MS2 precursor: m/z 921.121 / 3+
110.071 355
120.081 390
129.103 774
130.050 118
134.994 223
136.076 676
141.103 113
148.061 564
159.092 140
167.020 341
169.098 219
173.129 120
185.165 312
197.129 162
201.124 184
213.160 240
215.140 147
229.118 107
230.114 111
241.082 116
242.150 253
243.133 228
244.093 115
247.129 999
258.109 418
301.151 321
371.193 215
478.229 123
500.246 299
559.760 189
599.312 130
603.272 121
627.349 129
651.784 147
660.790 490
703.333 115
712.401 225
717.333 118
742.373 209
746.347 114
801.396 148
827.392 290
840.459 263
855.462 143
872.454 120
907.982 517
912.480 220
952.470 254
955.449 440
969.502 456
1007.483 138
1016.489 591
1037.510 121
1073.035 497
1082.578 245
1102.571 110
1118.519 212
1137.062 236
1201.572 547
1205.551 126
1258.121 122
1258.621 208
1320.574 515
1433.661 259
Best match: VDERPTEQYSDIGGLDKQIQELVE
Reliability: 99%
Lower-ranked matches: none
Modifications: none
Elemental formula: C118H189N31O45
Theoretical neutral mass: 2760.3454 Da
Bond coverage: 13 of 23
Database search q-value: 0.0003
Protein: 26S proteasome regulatory subunit 6A (PSMC3, P17980)
Position in protein: 177-200
Labelled peaks:
- 148.061: y1
- 247.129: y2
- 500.246: b4
- 827.392: b7
- 955.449: b8
- 478.229: b8 2+
- 1118.519: b9
- 559.760: b9 2+
- 1205.551: b10
- 603.272: b10 2+
- 1320.574: b11
- 660.790: b11 2+
- 1433.661: b12
- 717.333: b12 2+
- 1016.489: b18 2+
- 1073.035: b19 2+
- 1137.062: b20 2+
- 1201.572: b21 2+
- 1258.121: b22 2+
- 130.050: y1-H2O
- 229.118: y2-H2O
- 599.312: y5-H2O
- 840.459: y7-H2O
- 627.349: y11-H2O 2+
- 651.784: b11-H2O 2+
- 1007.483: b18-H2O 2+
- 185.165: int(LV-CO)
- 213.160: int(LV)
- 215.140: int(EL-CO)
- 230.114: int(EQ-CO)
- 242.150: int(QI)
- 243.133: int(EL)
- 258.109: int(EQ)
- 371.193: int(IQE)
- 136.076: immonium Y
- 1258.621: b22 2+ iso1

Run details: Species in the dataset: Escherichia coli and Homo sapiens. The sample: strain: A549; material: cells. Keep in mind that nobody digested this sample with a protease before measuring it. MS2 spectra: HCD, acquired on Orbitrap Exploris 480.